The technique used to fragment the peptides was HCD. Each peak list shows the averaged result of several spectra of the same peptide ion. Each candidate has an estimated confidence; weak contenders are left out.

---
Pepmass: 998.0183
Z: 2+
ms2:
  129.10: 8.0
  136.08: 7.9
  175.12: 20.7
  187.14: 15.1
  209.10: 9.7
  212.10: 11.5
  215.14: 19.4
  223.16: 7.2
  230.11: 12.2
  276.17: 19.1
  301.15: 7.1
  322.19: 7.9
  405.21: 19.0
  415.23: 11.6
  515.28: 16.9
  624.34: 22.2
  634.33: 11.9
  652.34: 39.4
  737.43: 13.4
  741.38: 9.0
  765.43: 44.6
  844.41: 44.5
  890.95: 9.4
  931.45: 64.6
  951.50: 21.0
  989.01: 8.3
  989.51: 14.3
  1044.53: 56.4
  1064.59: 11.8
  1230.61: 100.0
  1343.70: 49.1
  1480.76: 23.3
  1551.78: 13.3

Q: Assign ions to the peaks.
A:
175.12,y(1)
276.17,y(2)
405.21,y(3)
844.41,y(7)
931.45,y(8)
1044.53,y(9)
1230.61,y(10)
1343.70,y(11)
1480.76,y(12)
1551.78,y(13)
890.95,y(15)²⁺
215.14,b(2)
515.28,b(5)
652.34,b(6)
765.43,b(7)
951.50,b(8)
1064.59,b(9)
634.33,b(6)-H2O
187.14,a(2)
624.34,a(6)
737.43,a(7)
989.01,prec-H2O²⁺
989.51,prec-NH3²⁺
209.10,int AH
212.10,int TQ-H2O
230.11,int TQ
301.15,int TQA
322.19,int AHL

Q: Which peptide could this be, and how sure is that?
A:
  TLTQAHLWLSPLNDETR [very strong, 99%]

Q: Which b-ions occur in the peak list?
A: b2, b5, b6, b7, b8 and b9.

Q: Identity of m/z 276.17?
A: The identity of the m/z 276.17 peak is y(2): the last 2 residues (TR), charge 1+.